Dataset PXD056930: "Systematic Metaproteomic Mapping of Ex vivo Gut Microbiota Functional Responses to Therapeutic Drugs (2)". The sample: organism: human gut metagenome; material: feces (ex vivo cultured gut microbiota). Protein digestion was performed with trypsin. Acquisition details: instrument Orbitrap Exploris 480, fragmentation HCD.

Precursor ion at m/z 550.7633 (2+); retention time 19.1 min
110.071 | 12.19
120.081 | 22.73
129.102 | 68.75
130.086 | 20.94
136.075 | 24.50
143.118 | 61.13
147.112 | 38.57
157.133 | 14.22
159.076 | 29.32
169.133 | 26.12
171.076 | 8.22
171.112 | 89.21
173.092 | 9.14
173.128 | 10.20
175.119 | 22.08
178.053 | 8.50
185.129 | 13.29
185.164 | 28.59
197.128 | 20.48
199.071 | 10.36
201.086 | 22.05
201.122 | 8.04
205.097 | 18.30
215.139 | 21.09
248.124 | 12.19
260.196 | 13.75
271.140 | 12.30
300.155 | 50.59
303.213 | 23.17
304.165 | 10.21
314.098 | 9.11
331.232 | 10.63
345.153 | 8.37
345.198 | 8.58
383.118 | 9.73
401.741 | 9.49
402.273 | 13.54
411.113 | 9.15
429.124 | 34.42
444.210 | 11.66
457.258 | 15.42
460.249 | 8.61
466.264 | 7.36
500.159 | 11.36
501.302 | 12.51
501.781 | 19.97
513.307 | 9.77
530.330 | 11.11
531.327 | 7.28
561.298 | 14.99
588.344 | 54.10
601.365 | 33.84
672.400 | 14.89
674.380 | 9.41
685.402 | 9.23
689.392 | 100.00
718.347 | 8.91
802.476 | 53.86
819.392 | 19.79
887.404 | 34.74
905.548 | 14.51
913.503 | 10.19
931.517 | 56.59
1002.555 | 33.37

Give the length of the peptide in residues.
The peptide is 11 residues long.

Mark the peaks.
129.102 -> y1-H2O; 130.086 -> y1-NH3; 147.112 -> y1; 171.076 -> a2; 199.071 -> b2; 260.196 -> y2; 314.098 -> b3; 331.232 -> y3; 402.273 -> y4; 411.113 -> b4-H2O; 429.124 -> b4; 500.159 -> b5; 513.307 -> y5-NH3; 530.330 -> y5; 601.365 -> y6; 672.400 -> y7

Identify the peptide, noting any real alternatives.
(pyro)-QSDDAAQAALK
Certainty: 0.99
Apparently also in the isolation window: VAELTGLDRK/2 at m/z 551.32, with 171.112 -> b2; 300.155 -> b3; 303.213 -> y2; 531.327 -> y4; 588.344 -> y5; 689.392 -> y6; 802.476 -> y7; 931.517 -> y8; 1002.555 -> y9